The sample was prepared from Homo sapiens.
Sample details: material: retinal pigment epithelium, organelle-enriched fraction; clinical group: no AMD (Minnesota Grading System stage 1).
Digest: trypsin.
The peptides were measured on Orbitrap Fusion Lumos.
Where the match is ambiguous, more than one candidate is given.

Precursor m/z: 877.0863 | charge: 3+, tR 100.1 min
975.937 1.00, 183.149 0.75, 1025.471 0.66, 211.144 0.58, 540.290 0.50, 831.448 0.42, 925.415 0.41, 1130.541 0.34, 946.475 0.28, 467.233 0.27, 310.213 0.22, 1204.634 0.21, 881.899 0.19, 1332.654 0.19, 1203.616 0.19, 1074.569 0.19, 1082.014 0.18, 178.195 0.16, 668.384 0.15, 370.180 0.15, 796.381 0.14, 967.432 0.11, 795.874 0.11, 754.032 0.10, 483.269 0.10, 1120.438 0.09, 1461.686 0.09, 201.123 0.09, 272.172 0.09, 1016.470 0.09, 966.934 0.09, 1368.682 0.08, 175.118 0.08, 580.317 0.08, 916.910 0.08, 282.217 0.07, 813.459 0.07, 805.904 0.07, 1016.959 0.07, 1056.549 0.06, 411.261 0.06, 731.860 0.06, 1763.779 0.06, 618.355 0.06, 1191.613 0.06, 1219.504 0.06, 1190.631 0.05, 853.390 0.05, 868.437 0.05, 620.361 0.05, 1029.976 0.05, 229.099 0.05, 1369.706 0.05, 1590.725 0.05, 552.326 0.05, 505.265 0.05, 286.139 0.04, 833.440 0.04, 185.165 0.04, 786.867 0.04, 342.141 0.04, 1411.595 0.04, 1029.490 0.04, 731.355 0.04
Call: C[+39.9949]ILPLVTSGDEEEEKDYKGPNPR
Reliability: 0.70
Neutral mass: 2628.237 Da
Peaks accounted for: 175.12 y1; 272.17 y2; 483.27 y4; 540.29 y5; 668.38 y6; 831.45 y7; 946.48 y8; 1074.57 y9; 1203.62 y10; 1332.65 y11; 1461.69 y12; 731.36 y12^2; 795.87 y13^2; 853.39 y14^2; 881.90 y15^2; 925.42 y16^2; 975.94 y17^2; 1025.47 y18^2; 1082.01 y19^2; 1130.54 y20^2; 754.03 y20^3; 370.18 b3; 467.23 b4; 580.32 b5; 786.87 y13-H2O^2; 966.93 y17-H2O^2; 967.43 y17-NH3^2; 1016.47 y18-H2O^2; 1016.96 y18-NH3^2; 229.10 a2; 552.33 a5; 183.15 int LP-CO; 201.12 int VT; 211.14 int LP; 310.21 int PLV; 411.26 int PLVT; 731.86 y12^2 isotope; 796.38 y13^2 isotope